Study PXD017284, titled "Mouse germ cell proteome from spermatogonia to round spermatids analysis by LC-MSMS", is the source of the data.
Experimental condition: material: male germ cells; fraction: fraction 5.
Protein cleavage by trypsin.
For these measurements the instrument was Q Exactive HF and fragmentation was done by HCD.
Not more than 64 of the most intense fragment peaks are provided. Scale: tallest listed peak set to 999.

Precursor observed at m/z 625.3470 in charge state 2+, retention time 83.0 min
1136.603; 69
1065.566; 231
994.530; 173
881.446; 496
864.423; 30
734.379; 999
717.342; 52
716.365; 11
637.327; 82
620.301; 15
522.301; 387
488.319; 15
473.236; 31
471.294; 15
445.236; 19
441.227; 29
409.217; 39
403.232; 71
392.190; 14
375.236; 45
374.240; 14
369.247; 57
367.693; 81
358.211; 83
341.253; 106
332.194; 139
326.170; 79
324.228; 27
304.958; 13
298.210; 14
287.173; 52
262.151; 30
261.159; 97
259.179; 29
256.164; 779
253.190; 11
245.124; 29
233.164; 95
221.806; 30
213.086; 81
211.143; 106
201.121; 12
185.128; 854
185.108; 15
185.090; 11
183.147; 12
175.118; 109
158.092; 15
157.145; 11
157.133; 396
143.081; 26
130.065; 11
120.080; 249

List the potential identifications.
LAALFPDLFSR (99%)

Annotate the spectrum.
y1 175.118
y2 262.151
y3 409.217
y4 522.301
y5 637.327
y6 734.379
y6 2+ 367.693
y7 881.446
y7 2+ 441.227
y8 994.530
y9 1065.566
y10 1136.603
b2 185.128
b3 256.164
b4 369.247
y1-NH3 158.092
y2-NH3 245.124
y3-NH3 392.190
y5-NH3 620.301
y6-H2O 716.365
y7-NH3 864.423
a2 157.133
a4 341.253
int. AA 143.081
int. PD-CO 185.090
int. PD 213.086
int. LF-CO 233.164
int. LF 261.159
int. PDL 326.170
int. ALF 332.194
int. LFP 358.211
int. AALF 403.232
int. LFPD 473.236
Imm-F 120.080